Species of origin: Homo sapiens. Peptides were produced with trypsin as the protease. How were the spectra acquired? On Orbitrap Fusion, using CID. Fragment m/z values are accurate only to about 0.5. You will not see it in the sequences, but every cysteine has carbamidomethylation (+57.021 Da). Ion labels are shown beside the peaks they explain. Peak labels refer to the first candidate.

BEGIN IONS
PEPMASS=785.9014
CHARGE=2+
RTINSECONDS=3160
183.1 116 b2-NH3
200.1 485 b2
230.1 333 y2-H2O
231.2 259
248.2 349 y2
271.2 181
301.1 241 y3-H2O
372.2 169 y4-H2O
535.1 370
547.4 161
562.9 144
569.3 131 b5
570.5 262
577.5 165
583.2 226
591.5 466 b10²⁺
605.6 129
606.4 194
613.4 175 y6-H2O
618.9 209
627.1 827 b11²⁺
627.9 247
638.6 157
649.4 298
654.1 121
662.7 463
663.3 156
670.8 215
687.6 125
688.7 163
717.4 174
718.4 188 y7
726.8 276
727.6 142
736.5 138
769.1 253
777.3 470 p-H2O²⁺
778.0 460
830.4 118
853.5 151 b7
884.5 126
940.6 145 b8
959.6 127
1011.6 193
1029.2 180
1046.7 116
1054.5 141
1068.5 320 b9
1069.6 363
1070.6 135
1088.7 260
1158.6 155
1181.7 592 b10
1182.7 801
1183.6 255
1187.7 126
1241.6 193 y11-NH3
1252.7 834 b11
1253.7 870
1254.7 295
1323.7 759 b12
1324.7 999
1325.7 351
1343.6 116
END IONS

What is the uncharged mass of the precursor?
It is 1569.788 Da, since (m/z − 1.00728) × 2 gives that value.

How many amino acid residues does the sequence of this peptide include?
Its length is 14 residues.

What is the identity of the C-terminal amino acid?
That is threonine (T).

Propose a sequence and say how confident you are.
AQIQQFHSQIAAQT (high, 99%)

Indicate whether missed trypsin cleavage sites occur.
None.